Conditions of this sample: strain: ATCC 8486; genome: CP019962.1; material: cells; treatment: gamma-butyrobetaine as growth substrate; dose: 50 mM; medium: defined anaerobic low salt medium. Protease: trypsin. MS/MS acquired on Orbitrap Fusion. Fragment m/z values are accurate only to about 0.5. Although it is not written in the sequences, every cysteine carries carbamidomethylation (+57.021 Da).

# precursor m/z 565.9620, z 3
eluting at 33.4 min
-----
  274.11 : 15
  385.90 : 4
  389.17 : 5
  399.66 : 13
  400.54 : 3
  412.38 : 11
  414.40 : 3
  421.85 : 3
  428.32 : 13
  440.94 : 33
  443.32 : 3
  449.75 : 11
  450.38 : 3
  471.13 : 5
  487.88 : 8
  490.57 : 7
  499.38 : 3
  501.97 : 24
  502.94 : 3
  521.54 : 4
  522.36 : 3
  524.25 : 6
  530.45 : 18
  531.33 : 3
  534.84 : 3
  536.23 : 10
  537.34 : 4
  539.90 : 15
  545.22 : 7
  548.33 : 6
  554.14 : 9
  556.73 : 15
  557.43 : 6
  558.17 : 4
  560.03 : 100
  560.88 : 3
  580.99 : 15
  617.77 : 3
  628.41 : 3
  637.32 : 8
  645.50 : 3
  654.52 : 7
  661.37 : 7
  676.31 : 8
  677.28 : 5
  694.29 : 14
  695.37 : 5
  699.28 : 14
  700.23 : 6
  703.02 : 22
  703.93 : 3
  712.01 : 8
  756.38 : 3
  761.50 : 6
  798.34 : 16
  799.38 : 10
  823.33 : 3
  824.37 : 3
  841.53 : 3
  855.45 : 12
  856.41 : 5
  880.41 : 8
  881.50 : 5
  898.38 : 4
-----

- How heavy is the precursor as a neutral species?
  The expression (m/z − 1.00728) × 3 evaluates to 1694.864 Da.

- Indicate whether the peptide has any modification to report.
  No, there is none to report.

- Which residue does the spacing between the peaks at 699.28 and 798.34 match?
  The gap comes to 99.06. The residue that fits is valine (V), residue mass 99.07.

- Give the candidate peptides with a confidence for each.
  DGDKVALVGFGTFDVR
ID confidence: very high

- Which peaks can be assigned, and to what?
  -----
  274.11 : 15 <y_2>
  385.90 : 4 <?>
  389.17 : 5 <y_3>
  399.66 : 13 <b_8^2+>
  400.54 : 3 <?>
  412.38 : 11 <?>
  414.40 : 3 <?>
  421.85 : 3 <?>
  428.32 : 13 <b_9^2+>
  440.94 : 33 <y_8-H2O^2+>
  443.32 : 3 <?>
  449.75 : 11 <y_8^2+>
  450.38 : 3 <?>
  471.13 : 5 <?>
  487.88 : 8 <?>
  490.57 : 7 <?>
  499.38 : 3 <y_9^2+>
  501.97 : 24 <b_10^2+>
  502.94 : 3 <?>
  521.54 : 4 <?>
  522.36 : 3 <?>
  524.25 : 6 <?>
  530.45 : 18 <b_11^2+>
  531.33 : 3 <?>
  534.84 : 3 <?>
  536.23 : 10 <y_4>
  537.34 : 4 <y_4 iso1>
  539.90 : 15 <?>
  545.22 : 7 <?>
  548.33 : 6 <?>
  554.14 : 9 <?>
  556.73 : 15 <?>
  557.43 : 6 <?>
  558.17 : 4 <?>
  560.03 : 100 <precursor-H2O^3+>
  560.88 : 3 <?>
  580.99 : 15 <b_12^2+>
  617.77 : 3 <?>
  628.41 : 3 <?>
  637.32 : 8 <y_5>
  645.50 : 3 <?>
  654.52 : 7 <?>
  661.37 : 7 <?>
  676.31 : 8 <y_6-H2O>
  677.28 : 5 <?>
  694.29 : 14 <y_6>
  695.37 : 5 <y_6 iso1>
  699.28 : 14 <b_7>
  700.23 : 6 <b_7 iso1>
  703.02 : 22 <b_14-H2O^2+>
  703.93 : 3 <?>
  712.01 : 8 <b_14^2+>
  756.38 : 3 <?>
  761.50 : 6 <?>
  798.34 : 16 <b_8>
  799.38 : 10 <b_8 iso1>
  823.33 : 3 <y_7-H2O>
  824.37 : 3 <y_7-NH3>
  841.53 : 3 <?>
  855.45 : 12 <b_9>
  856.41 : 5 <b_9 iso1>
  880.41 : 8 <y_8-H2O>
  881.50 : 5 <y_8-H2O iso1>
  898.38 : 4 <y_8>
-----